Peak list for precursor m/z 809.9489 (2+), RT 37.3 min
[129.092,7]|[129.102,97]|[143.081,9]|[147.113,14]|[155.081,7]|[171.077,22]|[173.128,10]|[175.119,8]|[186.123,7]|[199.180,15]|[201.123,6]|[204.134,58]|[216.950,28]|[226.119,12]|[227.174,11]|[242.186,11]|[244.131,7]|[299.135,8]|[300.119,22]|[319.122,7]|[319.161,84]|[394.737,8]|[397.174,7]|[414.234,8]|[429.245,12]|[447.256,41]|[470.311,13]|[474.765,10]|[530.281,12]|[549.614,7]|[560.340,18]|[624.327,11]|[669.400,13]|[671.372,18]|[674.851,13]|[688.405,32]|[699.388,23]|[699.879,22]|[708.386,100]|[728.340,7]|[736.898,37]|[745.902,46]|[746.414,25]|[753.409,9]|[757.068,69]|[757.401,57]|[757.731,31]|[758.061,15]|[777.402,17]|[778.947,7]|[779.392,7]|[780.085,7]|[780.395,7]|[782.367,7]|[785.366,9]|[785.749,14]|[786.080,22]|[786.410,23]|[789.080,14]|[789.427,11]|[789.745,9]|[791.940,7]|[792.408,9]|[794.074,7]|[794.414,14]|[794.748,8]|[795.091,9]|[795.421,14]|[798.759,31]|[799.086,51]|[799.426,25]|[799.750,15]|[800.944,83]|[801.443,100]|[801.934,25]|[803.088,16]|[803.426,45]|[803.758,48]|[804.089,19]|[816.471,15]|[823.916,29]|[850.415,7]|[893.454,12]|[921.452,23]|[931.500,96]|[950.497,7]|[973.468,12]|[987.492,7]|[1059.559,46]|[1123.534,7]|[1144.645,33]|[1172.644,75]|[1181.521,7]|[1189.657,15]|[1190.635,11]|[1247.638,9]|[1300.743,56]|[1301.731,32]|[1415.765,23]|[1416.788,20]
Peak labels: 147.113 (y1 +K); 204.134 (y2 +G); 319.161 (y3 +D); 447.256 (y4 +K); 560.340 (y5 +L); 688.405 (y6 +Q); 803.426 (y7 +D); 950.497 (y8 +F); 753.409 (y13^2); 227.174 (b2 +IL); 470.311 (b4 +SR); 669.400 (b6 +AQ); 816.471 (b7 +F); 931.500 (b8 +D); 1059.559 (b9 +Q); 530.281 (b9^2); 1172.644 (b10 +L); 1300.743 (b11 +K); 1415.765 (b12 +D); 708.386 (b12^2); 736.898 (b13^2 +G); 129.102 (y1-H2O); 186.123 (y2-H2O); 429.245 (y4-H2O); 671.372 (y6-NH3); 699.388 (b12-H2O^2); 699.879 (b12-NH3^2); 199.180 (a2); 1144.645 (a10); 800.944 (prec-H2O^2); 801.443 (prec-NH3^2); 173.128 (internal LS-CO); 201.123 (internal LS); 242.186 (internal LK); 244.131 (internal KD); 414.234 (internal LKDG)
Rank 1: ILSRAQFDQLKDGK
Match confidence: very strong
Modifications: none
Precursor mass error: -0.4 ppm
Share of listed intensity explained: 54%
From protein: Plectin (Plec, Q9QXS1)
Protein positions: 3466-3479
Protein's organism: Mus musculus
Precursor neutral mass: 1617.883 Da
Order not fixed by the main ion series: S3-R4, A5-Q6

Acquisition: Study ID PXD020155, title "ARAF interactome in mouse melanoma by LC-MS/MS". Sample species: Mus musculus. Conditions of this sample: strain: NRAS-mutated mouse melanoma cells; material: cultured melanoma cells; medium: HAM F-12 with 10% fetal bovine serum; extract: anti-ARAF immunoprecipitation, on-bead tryptic digest. Protein cleavage by trypsin. The peptide ions were fragmented by HCD; the mass spectrometer was Q Exactive HF-X.